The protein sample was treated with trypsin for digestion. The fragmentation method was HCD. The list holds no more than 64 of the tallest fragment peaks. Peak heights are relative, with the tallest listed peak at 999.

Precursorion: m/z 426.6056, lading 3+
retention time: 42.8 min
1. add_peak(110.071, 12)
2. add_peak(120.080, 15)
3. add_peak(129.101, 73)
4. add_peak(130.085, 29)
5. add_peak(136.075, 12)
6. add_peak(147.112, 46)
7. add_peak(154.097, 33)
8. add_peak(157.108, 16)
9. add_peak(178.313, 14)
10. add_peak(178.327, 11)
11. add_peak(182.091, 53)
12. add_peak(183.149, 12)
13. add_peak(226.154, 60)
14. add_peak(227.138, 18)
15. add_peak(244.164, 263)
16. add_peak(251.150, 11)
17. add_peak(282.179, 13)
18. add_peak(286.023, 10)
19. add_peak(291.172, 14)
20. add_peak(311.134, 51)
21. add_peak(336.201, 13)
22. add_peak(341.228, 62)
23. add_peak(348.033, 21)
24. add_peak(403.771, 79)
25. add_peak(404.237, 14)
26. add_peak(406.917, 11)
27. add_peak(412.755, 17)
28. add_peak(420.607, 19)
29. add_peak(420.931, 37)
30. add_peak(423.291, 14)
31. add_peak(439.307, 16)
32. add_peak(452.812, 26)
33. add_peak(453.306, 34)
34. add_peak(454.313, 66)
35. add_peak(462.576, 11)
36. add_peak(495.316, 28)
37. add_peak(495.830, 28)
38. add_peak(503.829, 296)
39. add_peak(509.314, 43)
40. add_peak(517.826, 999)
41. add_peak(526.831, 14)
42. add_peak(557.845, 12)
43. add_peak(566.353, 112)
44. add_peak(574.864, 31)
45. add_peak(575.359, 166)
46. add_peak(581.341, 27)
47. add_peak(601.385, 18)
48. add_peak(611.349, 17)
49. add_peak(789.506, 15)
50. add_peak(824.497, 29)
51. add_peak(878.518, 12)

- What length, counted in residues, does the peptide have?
  The peptide has 11 residues.

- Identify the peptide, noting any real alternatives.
  RIALPVRVEPK 99%

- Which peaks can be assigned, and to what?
  517.83 → b9++
244.16 → y2
566.35 → b10++
403.77 → b7++
129.10 → y1-H2O
454.31 → b4
341.23 → b3
226.15 → y2-H2O
147.11 → y1
509.31 → b9-NH3++
420.93 → parent-NH3+++
453.31 → b8++
130.09 → y1-NH3
824.50 → y7
581.34 → int. PVRVE
420.61 → parent-H2O+++
227.14 → y2-NH3
611.35 → y5-NH3
412.76 → y7++
789.51 → b7-NH3
404.24 → y7-NH3++
282.18 → int. ALP
557.85 → b10-NH3++

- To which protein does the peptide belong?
  BY PROTMAP: gi|472585950|gb|EMS23492.1| vacuolar transporter chaperone 1 [Rhodosporidium toruloides NP11] gi|647395652|emb|CDR37243.1| RHTO0S02e12486g1_1 [Rhodosporidium toruloides] (FGENESH: predicted gene_5.148, A0A0K3CDR6, Rhodotorula toruloides), residues 16 to 26; number of other genes with the same peptide: 2.

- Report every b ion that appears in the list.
  b3, b4, b7, b8, b9 and b10.

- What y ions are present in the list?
  y1, y2 and y7.

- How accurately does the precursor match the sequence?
  We calculate m/z 426.6066, so the error is -2.3 ppm.